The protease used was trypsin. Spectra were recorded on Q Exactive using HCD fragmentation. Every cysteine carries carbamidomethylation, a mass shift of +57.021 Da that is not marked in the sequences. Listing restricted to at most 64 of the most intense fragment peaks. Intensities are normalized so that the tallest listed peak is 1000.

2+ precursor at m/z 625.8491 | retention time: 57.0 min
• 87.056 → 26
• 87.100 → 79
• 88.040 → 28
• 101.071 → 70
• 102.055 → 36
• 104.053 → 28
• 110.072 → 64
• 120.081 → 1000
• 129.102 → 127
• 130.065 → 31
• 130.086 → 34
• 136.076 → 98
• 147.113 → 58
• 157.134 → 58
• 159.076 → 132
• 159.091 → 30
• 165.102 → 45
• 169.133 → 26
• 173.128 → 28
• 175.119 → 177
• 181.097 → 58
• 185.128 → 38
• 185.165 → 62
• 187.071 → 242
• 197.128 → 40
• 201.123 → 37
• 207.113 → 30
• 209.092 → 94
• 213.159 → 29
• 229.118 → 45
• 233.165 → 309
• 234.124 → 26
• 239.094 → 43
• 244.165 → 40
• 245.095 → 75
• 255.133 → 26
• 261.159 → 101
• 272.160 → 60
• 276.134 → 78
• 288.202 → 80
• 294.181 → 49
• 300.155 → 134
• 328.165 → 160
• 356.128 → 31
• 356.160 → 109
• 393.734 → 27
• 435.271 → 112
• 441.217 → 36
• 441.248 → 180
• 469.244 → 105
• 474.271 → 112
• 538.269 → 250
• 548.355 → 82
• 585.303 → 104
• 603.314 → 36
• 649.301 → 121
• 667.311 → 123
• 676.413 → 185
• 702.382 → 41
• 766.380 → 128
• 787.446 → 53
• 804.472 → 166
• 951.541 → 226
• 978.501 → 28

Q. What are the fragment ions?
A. 175.119 = y1 | 288.202 = y2 | 435.271 = y3 | 548.355 = y4 | 676.413 = y5 | 804.472 = y6 | 951.541 = y7 | 187.071 = b2 | 300.155 = b3 | 787.446 = y6-NH3 | 88.040 = a1 | 159.076 = a2 | 272.160 = a3 | 157.134 = internal AI-CO | 185.128 = internal AI | 233.165 = internal IF-CO | 261.159 = internal IF | 276.134 = internal FQ | 101.071 = immonium Q | 120.081 = immonium F

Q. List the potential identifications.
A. DAIFQQLFLR [almost certain, 99%]
Probably co-isolated: QPFLVEPM(ox)FK (2+), giving 147.113 = y1 | 294.181 = y2 | 441.217 = y3 | 538.269 = y4 | 667.311 = y5 | 766.380 = y6